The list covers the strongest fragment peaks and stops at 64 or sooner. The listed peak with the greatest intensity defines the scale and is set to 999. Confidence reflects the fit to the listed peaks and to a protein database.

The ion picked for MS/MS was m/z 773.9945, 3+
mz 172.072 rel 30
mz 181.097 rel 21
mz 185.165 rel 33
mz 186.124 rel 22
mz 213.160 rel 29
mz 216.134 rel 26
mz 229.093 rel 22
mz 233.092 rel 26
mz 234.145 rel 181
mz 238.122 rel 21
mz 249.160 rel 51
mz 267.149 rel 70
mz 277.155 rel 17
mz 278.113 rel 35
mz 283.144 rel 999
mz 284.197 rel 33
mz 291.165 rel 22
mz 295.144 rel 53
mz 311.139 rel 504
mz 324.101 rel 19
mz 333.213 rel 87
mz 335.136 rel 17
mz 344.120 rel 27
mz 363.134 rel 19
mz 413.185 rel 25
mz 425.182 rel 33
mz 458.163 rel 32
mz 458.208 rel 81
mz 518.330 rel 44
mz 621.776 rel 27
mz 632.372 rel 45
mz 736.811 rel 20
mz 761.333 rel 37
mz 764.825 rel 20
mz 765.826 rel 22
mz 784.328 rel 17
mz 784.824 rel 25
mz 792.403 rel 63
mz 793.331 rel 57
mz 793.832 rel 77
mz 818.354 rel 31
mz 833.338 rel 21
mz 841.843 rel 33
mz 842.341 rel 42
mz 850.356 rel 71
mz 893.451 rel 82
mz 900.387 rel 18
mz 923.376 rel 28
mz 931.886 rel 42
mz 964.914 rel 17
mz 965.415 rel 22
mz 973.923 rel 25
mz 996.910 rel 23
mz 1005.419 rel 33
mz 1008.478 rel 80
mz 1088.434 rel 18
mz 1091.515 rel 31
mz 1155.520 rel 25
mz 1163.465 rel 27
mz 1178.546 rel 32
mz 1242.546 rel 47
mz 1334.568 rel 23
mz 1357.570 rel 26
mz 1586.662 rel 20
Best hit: YFFYNGGNDSM(ox)DTC(cam)NK(cam)VSK 90%
Chemical formula: C99H142N26O35S2 | Monoisotopic mass: 2318.9572 Da | Precursor error: +1.9 ppm | Share of listed intensity explained: 84% | Cleavages seen: 15 of 18 | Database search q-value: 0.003 | Order not fixed by the main ion series: Y1-F2, G7-N8, S18-K19
Matched peaks:
int. NG: 172.072
y2-H2O: 216.134
int. NGG: 229.093
y2: 234.145
int. FF-CO: 267.149
int. YN: 278.113
a2: 283.144
int. FF: 295.144
b2: 311.139
y3: 333.213
int. YNG: 335.136
int. GGND: 344.120
int. FYN: 425.182
b3: 458.208
y4: 518.330
y10++: 621.776
y5: 632.372
y14-CH4SO++: 761.333
y13++: 764.825
y14-H2O++: 784.328
y14-NH3++: 784.824
y6: 792.403
y14++: 793.331
y14++ 13C: 793.832
y15-CH4SO++: 818.354
y15-NH3++: 841.843
y15-NH3++ 13C: 842.341
y15++: 850.356
y7: 893.451
y16-NH3++: 923.376
y16++: 931.886
y17-NH3++: 996.910
y17++: 1005.419
y8: 1008.478
y9-CH4SO: 1091.515
y9: 1155.520
y10-CH4SO: 1178.546
y10: 1242.546
y11: 1357.570

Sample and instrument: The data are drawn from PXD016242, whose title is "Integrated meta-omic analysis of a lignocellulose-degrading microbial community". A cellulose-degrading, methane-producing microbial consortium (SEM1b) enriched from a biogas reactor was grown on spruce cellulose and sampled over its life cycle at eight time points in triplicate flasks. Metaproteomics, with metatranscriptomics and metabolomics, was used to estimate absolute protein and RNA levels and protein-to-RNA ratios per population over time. The sample: organism: SEM1b microbial consortium (Ruminiclostridium thermocellum, Coprothermobacter proteolyticus, Methanothermobacter thermautotrophicus and others); material: cells from culture; medium: spruce cellulose medium; time: 23 h. Enzyme: trypsin. Mass spectrometer: Q Exactive. Fragmentation method: HCD.